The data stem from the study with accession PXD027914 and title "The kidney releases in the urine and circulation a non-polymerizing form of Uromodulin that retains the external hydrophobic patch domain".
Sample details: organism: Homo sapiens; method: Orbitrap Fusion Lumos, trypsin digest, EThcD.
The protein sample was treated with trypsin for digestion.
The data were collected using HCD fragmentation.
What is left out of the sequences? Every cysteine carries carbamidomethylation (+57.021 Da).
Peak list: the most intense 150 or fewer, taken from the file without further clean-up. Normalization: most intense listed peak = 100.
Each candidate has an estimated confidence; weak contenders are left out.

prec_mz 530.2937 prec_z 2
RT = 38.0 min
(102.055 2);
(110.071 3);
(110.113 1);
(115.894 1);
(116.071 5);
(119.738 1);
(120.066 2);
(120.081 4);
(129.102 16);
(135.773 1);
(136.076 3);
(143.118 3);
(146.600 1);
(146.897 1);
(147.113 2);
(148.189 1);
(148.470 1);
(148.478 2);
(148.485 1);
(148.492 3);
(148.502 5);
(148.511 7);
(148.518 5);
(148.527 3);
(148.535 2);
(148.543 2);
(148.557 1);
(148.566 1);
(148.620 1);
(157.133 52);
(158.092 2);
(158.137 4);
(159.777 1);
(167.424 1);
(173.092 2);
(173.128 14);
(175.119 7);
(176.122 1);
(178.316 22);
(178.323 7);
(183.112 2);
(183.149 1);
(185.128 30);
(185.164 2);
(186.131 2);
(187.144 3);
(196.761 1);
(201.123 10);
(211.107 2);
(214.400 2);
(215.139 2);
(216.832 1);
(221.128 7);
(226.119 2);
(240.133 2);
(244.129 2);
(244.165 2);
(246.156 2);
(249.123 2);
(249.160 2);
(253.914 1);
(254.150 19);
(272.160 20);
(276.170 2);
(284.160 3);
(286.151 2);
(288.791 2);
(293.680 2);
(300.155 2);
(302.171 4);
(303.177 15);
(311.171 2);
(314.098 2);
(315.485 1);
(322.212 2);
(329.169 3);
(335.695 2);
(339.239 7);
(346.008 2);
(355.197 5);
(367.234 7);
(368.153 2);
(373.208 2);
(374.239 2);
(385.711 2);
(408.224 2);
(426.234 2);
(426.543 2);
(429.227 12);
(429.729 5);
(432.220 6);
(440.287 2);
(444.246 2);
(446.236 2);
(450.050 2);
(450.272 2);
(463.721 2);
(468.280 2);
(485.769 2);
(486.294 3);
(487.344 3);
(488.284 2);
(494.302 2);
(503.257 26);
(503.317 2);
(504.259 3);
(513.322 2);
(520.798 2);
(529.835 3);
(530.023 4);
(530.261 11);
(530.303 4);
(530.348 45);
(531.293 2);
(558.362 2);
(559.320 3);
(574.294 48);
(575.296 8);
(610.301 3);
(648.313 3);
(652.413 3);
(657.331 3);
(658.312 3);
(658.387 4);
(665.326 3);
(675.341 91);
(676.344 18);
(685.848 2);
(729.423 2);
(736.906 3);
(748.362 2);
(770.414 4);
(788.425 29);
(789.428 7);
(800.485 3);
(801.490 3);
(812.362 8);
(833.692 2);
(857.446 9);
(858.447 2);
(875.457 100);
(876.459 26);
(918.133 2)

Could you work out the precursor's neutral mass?
Neutral mass = 2 × (m/z − 1.00728) = 1058.573 Da.

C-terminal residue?
R (arginine).

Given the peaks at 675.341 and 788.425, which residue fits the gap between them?
The interval measures 113.084 and matches leucine or isoleucine (L/I), residue mass 113.084.

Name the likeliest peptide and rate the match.
ALSLTAAEQR
How sure: 99%

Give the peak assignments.
875.457 is y8, 675.341 is y6, 157.133 is a2, 574.294 is y5, 185.128 is b2, 788.425 is y7, 876.459 is y8 M+1, 503.257 is y4, 272.160 is b3, 254.150 is b3-H2O, 676.344 is y6 M+1, 303.177 is y2, 173.128 is LS-CO internal, 429.227 is y8-H2O++, 201.123 is LS internal, 857.446 is y8-H2O, 575.296 is y5 M+1, 175.119 is y1, 789.428 is y7 M+1, 367.234 is b4-H2O, 432.220 is y3, 429.729 is y8-H2O++ M+1, 302.171 is SLT internal, 770.414 is y7-H2O, 158.137 is a2 M+1, 504.259 is y4 M+1, 284.160 is SLT-H2O internal, 329.169 is y6-H2O++, 187.144 is LT-CO internal, 486.294 is b5, 657.331 is y6-H2O, 658.312 is y6-NH3, 373.208 is SLTA internal, 385.711 is y7-H2O++, 858.447 is y8-H2O M+1, 158.092 is y1-NH3, 183.112 is LS-H2O internal, 244.165 is a3, 173.092 is TA internal, 215.139 is LT internal, 286.151 is y2-NH3, 244.129 is TAA internal, 468.280 is b5-H2O, 186.131 is b2 M+1, 102.055 is immonium E, 485.769 is y9-H2O++, 226.119 is TAA-H2O internal, 176.122 is y1 M+1

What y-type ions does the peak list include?
y1, y2, y3, y4, y5, y6, y7 and y8.

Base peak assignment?
m/z 875.457 = y8; the last 8 residues (SLTAAEQR), charge 1+.

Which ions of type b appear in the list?
b2, b3 and b5.

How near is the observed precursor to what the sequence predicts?
Error in ppm: +0.8 (calculated m/z 530.2933).